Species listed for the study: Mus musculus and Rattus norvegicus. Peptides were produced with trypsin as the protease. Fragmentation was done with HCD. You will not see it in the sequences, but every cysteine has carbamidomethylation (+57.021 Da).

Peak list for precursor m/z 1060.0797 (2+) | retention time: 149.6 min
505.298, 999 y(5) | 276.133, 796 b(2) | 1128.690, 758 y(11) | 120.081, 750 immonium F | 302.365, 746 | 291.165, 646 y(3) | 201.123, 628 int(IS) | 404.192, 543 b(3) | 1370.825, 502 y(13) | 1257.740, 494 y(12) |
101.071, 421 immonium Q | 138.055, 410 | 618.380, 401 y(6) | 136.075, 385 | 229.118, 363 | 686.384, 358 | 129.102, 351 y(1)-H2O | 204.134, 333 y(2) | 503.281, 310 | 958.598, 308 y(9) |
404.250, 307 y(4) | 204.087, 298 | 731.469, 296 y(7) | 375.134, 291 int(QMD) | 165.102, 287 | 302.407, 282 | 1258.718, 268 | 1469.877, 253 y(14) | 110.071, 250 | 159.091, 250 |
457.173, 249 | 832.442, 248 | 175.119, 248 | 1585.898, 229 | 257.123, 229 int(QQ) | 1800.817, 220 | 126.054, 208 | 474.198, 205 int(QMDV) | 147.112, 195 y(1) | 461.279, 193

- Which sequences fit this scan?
  FQQMDVLEGLNLLITISGK (confidence 0.99)

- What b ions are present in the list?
  b2 and b3.

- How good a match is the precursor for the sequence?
  The theoretical value, m/z 1060.0770, yields a relative error of +2.5 ppm.